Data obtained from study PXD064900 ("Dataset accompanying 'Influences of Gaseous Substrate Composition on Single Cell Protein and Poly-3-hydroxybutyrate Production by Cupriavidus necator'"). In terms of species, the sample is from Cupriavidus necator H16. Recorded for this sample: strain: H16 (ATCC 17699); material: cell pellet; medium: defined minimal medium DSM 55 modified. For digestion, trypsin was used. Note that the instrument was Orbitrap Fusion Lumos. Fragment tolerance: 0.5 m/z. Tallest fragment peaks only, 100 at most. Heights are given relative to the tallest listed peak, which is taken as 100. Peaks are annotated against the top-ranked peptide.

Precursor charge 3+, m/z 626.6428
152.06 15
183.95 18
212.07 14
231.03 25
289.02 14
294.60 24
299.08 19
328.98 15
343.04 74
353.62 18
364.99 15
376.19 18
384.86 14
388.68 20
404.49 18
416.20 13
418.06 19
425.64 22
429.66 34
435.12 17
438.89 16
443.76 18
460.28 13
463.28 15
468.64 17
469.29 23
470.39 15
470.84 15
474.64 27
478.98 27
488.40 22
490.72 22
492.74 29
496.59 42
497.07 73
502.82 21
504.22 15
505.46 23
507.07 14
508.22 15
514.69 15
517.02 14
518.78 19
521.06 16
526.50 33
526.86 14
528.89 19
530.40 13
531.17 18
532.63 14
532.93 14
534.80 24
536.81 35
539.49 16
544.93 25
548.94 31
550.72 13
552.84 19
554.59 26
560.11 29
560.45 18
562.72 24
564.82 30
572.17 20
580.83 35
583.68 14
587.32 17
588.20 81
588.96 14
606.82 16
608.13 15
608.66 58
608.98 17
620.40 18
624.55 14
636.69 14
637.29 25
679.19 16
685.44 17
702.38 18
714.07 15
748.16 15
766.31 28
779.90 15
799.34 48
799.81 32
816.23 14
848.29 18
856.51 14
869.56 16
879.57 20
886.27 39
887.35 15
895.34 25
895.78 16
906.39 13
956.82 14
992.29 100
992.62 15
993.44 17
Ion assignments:
  992.29 y8
  588.20 b6
  343.04 b7^2
  497.07 y8^2
  799.34 b8
  886.27 b9
  766.31 y6
  895.34 y7
  637.29 y5
  294.60 b6^2
  443.76 b9^2
  376.19 y3
  887.35 b9+i
Top candidate: GGGRIFPNSPEENFTQK
Confidence: firm, 99%
Modified residues: none | Theoretical neutral mass: 1876.9068 Da | Mass error: -0.1 ppm | Share of listed intensity explained: 25% | Backbone bonds with an ion: 8 of 16 | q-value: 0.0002 | Protein match: Large ribosomal subunit protein uL4 (rplD, Q0K620)